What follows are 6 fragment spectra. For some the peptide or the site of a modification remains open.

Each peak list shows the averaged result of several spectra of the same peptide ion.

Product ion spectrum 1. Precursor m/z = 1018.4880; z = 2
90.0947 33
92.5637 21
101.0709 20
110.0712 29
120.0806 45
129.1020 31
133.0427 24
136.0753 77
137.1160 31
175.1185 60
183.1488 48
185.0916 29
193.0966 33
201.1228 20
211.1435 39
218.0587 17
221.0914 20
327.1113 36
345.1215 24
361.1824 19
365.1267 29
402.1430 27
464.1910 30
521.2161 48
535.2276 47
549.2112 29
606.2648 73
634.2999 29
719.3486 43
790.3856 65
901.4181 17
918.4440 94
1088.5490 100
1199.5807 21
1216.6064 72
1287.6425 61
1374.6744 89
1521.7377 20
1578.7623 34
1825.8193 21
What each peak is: 101.0709 (imm. Q), 120.0806 (imm. F), 133.0427 (imm. C(cam)), 175.1185 (y1+), 183.1488 (a2+), 185.0916 (int(PS)), 211.1435 (b2+), 218.0587 (int(C[Carbamidomethyl]G)), 327.1113 (int(PSC[Carbamidomethyl]-H2O)), 345.1215 (int(PSC[Carbamidomethyl])), 361.1824 (y3+), 365.1267 (int(C[Carbamidomethyl]GF)), 402.1430 (int(PSC[Carbamidomethyl]G)), 464.1910 (y4+), 535.2276 (y5+), 549.2112 (int(PSC[Carbamidomethyl]GF)), 606.2648 (y6+), 719.3486 (y7+), 790.3856 (y8+), 901.4181 (y9-NH3+), 918.4440 (y9+), 1088.5490 (y11+), 1199.5807 (y12-NH3+), 1216.6064 (y12+), 1287.6425 (y13+), 1374.6744 (y14+), 1521.7377 (y15+), 1578.7623 (y16+), 1825.8193 (y18+)
Top candidate: LPSC[Carbamidomethyl]GFSAQAVQALAACGER [0.99]
Chemical formula: C85H138N26O28S2
Share of listed intensity explained: 77%

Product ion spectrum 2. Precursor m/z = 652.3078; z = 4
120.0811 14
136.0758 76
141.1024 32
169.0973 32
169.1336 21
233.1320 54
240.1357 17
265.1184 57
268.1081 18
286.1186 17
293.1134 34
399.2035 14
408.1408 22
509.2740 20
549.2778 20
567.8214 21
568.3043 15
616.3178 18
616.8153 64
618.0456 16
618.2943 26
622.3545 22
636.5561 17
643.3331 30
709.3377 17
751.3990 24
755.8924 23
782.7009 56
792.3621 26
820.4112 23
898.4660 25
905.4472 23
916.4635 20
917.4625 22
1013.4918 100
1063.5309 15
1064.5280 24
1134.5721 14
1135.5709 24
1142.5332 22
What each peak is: 120.0811 (imm. F), 136.0758 (imm. Y), 233.1320 (a2+), 399.2035 (int(RQN)), 567.8214 (y9++), 709.3377 (y17+++), 755.8924 (y12++), 782.7009 (y19+++), 820.4112 (y13++)
Top candidate: M[Oxidation]IGYSFDHEFNDTFTVRQNLR [0.90]
Chemical formula: C115H168N32O36S
Share of listed intensity explained: 26%

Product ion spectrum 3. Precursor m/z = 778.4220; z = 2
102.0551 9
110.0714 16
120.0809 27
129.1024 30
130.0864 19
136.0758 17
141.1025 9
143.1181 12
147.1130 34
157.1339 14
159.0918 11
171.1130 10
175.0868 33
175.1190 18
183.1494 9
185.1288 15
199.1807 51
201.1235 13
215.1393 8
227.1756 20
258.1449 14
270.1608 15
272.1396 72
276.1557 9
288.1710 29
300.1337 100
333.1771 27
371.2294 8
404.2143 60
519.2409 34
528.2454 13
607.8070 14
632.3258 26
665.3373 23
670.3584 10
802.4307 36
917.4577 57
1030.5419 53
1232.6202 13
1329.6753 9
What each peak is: 102.0551 (imm. E), 129.1024 (y1-H2O+), 130.0864 (y1-NH3+), 143.1181 (int(GL-CO)), 147.1130 (y1+), 159.0918 (imm. W), 171.1130 (int(GL)), 199.1807 (a2+), 227.1756 (b2+), 258.1449 (y2-H2O+), 272.1396 (int(PW[Oxidation]-CO)), 276.1557 (y2+), 300.1337 (int(PW[Oxidation])), 333.1771 (y3+), 404.2143 (y4+), 519.2409 (y5+), 528.2454 (int(PW[Oxidation]ID)), 607.8070 (y11-H2O++), 632.3258 (y6+), 665.3373 (y12++), 802.4307 (y8+), 917.4577 (y9+), 1030.5419 (y10+), 1232.6202 (y11+), 1329.6753 (y12+)
Top candidate: LLPW[Oxidation]IDGLLDAGEK [0.99]
Chemical formula: C72H114N16O22
Share of listed intensity explained: 76%

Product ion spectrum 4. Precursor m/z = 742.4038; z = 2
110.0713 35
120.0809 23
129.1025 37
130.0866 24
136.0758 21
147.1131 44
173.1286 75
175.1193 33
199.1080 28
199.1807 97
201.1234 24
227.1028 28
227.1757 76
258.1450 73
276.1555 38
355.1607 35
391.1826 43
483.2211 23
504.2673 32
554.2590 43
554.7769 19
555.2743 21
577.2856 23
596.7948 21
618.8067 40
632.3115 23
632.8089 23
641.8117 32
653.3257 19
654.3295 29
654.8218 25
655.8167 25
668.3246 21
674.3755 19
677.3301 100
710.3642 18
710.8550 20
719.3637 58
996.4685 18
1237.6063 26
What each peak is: 129.1025 (y1-H2O+), 130.0866 (y1-NH3+), 147.1131 (y1+), 199.1807 (a2+), 227.1757 (b2+), 258.1450 (y2-H2O+), 276.1555 (y2+), 355.1607 (int(PEQ)), 391.1826 (y3+), 483.2211 (int(PEQQ)), 504.2673 (y4+), 554.2590 (int(PEQQA)), 653.3257 (int(PEQQAV)), 674.3755 (y6+)
Top candidate: LLTPEQQAVLN[Deamidated]EK [0.99]
Chemical formula: C65H110N16O23
Share of listed intensity explained: 43%

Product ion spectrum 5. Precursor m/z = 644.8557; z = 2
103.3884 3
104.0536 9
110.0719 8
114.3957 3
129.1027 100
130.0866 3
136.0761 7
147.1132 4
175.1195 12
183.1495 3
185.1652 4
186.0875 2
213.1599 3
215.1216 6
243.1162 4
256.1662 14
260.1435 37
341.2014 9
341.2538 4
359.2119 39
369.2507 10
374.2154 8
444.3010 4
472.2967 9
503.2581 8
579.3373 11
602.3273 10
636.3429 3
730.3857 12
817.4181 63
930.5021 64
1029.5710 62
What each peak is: 104.0536 (imm. M), 175.1195 (y1+), 185.1652 (int(VI-CO)), 213.1599 (int(VI)), 243.1162 (b2-NH3+), 260.1435 (b2+), 341.2014 (b3-H2O+), 341.2538 (int(KVI)), 359.2119 (b3+), 374.2154 (y3+), 444.3010 (a4+), 472.2967 (b4+), 503.2581 (y4+), 579.3373 (y10++), 602.3273 (y5+), 636.3429 (p-NH3++), 730.3857 (y6+), 817.4181 (y7+), 930.5021 (y8+), 1029.5710 (y9+)
Top candidate: MKVISQVEAQR [0.99]
Chemical formula: C54H97N17O17S
Share of listed intensity explained: 70%

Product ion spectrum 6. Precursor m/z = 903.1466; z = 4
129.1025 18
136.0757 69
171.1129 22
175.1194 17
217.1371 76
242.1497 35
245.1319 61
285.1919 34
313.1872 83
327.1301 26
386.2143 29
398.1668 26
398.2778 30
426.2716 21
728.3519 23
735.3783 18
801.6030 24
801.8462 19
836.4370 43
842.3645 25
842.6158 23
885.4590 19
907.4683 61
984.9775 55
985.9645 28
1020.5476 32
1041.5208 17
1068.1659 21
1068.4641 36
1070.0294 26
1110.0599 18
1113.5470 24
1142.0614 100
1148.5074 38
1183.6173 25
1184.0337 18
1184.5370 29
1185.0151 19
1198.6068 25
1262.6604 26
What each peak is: 129.1025 (y1-H2O+), 136.0757 (imm. Y), 217.1371 (a2+), 245.1319 (b2+), 1068.1659 (y26+++), 1148.5074 (y18++), 1184.0337 (y19++), 1184.5370 (y19++ isotope)
Top candidate: MIYPDEAM[Oxidation]LYAPVEWHDC[Carbamidomethyl]SEGFEDIRYEK [0.60]

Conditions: Sample source (organism): Escherichia coli. Peptides were fragmented with HCD.